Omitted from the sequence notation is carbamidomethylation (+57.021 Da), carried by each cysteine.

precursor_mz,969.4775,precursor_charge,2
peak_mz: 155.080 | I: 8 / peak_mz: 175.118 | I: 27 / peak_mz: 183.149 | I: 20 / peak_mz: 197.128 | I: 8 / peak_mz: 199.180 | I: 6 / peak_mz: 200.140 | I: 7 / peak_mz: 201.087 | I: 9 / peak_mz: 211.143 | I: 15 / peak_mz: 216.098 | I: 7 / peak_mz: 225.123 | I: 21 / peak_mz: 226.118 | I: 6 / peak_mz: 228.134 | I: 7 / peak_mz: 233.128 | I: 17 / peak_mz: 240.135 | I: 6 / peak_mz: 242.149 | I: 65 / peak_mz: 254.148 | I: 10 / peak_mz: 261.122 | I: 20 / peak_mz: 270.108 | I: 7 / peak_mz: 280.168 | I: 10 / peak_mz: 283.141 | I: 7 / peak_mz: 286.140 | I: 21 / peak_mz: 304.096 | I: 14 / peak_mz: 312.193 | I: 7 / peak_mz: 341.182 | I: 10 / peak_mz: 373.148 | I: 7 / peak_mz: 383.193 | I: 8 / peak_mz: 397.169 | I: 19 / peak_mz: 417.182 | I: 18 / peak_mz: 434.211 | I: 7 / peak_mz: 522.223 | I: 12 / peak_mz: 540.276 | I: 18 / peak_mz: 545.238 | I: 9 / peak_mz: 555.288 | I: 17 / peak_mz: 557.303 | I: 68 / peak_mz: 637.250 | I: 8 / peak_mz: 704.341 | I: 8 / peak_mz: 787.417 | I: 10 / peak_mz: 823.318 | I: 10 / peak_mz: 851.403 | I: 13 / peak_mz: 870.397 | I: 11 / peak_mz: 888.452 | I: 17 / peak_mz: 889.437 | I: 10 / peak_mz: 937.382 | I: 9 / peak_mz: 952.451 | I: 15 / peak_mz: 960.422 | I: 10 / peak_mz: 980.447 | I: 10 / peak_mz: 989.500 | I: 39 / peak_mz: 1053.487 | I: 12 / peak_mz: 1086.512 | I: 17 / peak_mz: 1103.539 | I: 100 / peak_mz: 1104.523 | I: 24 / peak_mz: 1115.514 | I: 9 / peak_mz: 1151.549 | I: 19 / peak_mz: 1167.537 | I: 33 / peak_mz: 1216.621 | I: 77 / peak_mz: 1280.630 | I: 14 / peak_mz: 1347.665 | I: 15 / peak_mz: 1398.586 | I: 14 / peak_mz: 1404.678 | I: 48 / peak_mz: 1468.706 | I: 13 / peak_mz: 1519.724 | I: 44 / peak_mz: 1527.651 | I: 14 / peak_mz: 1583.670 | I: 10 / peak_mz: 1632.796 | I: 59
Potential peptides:
  LQIDGMINTTFM[Oxidation]PGVER (0.99)
Modifications: oxidation on M12; Share of listed intensity explained: 60%; Protein: Uncharacterized protein (g.14112, A0A1B6GTZ3); Measured neutral mass: 1936.940 Da; Order not fixed by the main ion series: L1-Q2, I3-D4, G5-M6, P13-E16
Assigned peaks:
peak_mz: 155.080 | I: 8 | id: unassigned / peak_mz: 175.118 | I: 27 | id: y1 / peak_mz: 183.149 | I: 20 | id: unassigned / peak_mz: 197.128 | I: 8 | id: unassigned / peak_mz: 199.180 | I: 6 | id: unassigned / peak_mz: 200.140 | I: 7 | id: unassigned / peak_mz: 201.087 | I: 9 | id: unassigned / peak_mz: 211.143 | I: 15 | id: unassigned / peak_mz: 216.098 | I: 7 | id: unassigned / peak_mz: 225.123 | I: 21 | id: b2-NH3 / peak_mz: 226.118 | I: 6 | id: unassigned / peak_mz: 228.134 | I: 7 | id: unassigned / peak_mz: 233.128 | I: 17 | id: unassigned / peak_mz: 240.135 | I: 6 | id: unassigned / peak_mz: 242.149 | I: 65 | id: b2 / peak_mz: 254.148 | I: 10 | id: internal PGV / peak_mz: 261.122 | I: 20 | id: unassigned / peak_mz: 270.108 | I: 7 | id: unassigned / peak_mz: 280.168 | I: 10 | id: unassigned / peak_mz: 283.141 | I: 7 | id: unassigned / peak_mz: 286.140 | I: 21 | id: internal IDG / peak_mz: 304.096 | I: 14 | id: internal DGM / peak_mz: 312.193 | I: 7 | id: unassigned / peak_mz: 341.182 | I: 10 | id: unassigned / peak_mz: 373.148 | I: 7 | id: unassigned / peak_mz: 383.193 | I: 8 | id: internal PGVE / peak_mz: 397.169 | I: 19 | id: unassigned / peak_mz: 417.182 | I: 18 | id: internal IDGM / peak_mz: 434.211 | I: 7 | id: unassigned / peak_mz: 522.223 | I: 12 | id: unassigned / peak_mz: 540.276 | I: 18 | id: y5-NH3 / peak_mz: 545.238 | I: 9 | id: unassigned / peak_mz: 555.288 | I: 17 | id: unassigned / peak_mz: 557.303 | I: 68 | id: y5 / peak_mz: 637.250 | I: 8 | id: unassigned / peak_mz: 704.341 | I: 8 | id: y6 / peak_mz: 787.417 | I: 10 | id: unassigned / peak_mz: 823.318 | I: 10 | id: unassigned / peak_mz: 851.403 | I: 13 | id: y7 / peak_mz: 870.397 | I: 11 | id: unassigned / peak_mz: 888.452 | I: 17 | id: y8-CH4SO / peak_mz: 889.437 | I: 10 | id: unassigned / peak_mz: 937.382 | I: 9 | id: unassigned / peak_mz: 952.451 | I: 15 | id: y8 / peak_mz: 960.422 | I: 10 | id: unassigned / peak_mz: 980.447 | I: 10 | id: unassigned / peak_mz: 989.500 | I: 39 | id: y9-CH4SO / peak_mz: 1053.487 | I: 12 | id: y9 / peak_mz: 1086.512 | I: 17 | id: unassigned / peak_mz: 1103.539 | I: 100 | id: y10-CH4SO / peak_mz: 1104.523 | I: 24 | id: unassigned / peak_mz: 1115.514 | I: 9 | id: unassigned / peak_mz: 1151.549 | I: 19 | id: unassigned / peak_mz: 1167.537 | I: 33 | id: y10 / peak_mz: 1216.621 | I: 77 | id: y11-CH4SO / peak_mz: 1280.630 | I: 14 | id: y11 / peak_mz: 1347.665 | I: 15 | id: y12-CH4SO / peak_mz: 1398.586 | I: 14 | id: unassigned / peak_mz: 1404.678 | I: 48 | id: unassigned / peak_mz: 1468.706 | I: 13 | id: y13 / peak_mz: 1519.724 | I: 44 | id: y14-CH4SO / peak_mz: 1527.651 | I: 14 | id: unassigned / peak_mz: 1583.670 | I: 10 | id: unassigned / peak_mz: 1632.796 | I: 59 | id: y15-CH4SO

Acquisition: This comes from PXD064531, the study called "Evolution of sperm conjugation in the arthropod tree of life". Protease used: trypsin. Source instrument: Orbitrap Fusion Lumos.